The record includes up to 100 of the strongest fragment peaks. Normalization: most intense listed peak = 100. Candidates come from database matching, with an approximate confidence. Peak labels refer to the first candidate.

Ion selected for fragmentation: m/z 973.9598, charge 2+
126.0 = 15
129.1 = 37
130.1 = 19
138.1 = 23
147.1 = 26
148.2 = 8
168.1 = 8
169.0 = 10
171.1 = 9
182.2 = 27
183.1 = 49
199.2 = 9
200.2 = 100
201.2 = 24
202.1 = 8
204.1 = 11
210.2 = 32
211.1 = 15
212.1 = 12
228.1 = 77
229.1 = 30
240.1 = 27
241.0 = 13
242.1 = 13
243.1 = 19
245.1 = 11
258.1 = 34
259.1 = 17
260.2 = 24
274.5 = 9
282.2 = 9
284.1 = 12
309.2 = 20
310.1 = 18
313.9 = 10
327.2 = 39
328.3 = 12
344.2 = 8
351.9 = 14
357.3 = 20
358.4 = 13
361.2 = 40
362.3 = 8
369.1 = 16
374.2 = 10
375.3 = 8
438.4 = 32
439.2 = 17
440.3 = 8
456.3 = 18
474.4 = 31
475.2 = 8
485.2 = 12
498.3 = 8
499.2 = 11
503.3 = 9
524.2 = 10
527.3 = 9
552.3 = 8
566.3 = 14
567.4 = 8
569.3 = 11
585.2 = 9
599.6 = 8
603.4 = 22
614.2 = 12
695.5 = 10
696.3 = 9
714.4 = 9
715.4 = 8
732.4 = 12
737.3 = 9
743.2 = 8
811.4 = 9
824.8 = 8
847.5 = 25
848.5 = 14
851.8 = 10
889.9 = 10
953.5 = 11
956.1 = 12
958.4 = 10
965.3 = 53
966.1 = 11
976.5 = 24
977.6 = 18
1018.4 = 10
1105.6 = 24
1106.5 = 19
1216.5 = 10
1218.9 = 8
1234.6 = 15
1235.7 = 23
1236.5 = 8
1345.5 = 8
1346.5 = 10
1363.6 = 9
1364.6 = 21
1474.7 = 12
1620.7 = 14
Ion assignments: 200.2 is a2; 228.1 is b2; 965.3 is precursor-H2O^2+; 361.2 is y3; 327.2 is b3; 129.1 is y1-H2O; 438.4 is b4-H2O; 210.2 is b2-H2O; 474.4 is y4; 147.1 is y1; 847.5 is y7; 976.5 is y8; 260.2 is y2; 1105.6 is y9; 603.4 is y5; 309.2 is b3-H2O; 1106.5 is y9 M+1; 456.3 is b4; 977.6 is y8 M+1; 1234.6 is y10; 848.5 is y7 M+1; 1620.7 is y13; 566.3 is b5-H2O; 732.4 is y6; 1363.6 is y11; 362.3 is y3 M+1; 475.2 is y4 M+1; 1345.5 is y11-H2O; 344.2 is y3-NH3
Putative peptide: QVVEQEEEEDEELTLK (prob. 99%)
Modified residues: none
Formula: C81H131N19O36
Calculated mass: 1945.9004 Da
Error: +2.4 ppm
Matched intensity: 45%
Stretches of unproven order: Q1-V2

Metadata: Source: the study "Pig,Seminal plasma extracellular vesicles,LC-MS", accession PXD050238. The material is from Sus scrofa domesticus. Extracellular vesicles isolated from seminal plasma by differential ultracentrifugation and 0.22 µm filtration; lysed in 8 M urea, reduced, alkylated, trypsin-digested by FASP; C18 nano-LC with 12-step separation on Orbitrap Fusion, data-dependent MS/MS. The sample: strain: Yorkshire; material: seminal plasma extracellular vesicles; extract: ultracentrifugation-isolated vesicles, urea lysis, FASP trypsin digest. The digesting enzyme was trypsin. Instrument used: Orbitrap Fusion. Fragmentation used: HCD. MS2 resolution: low (0.5 m/z tolerance).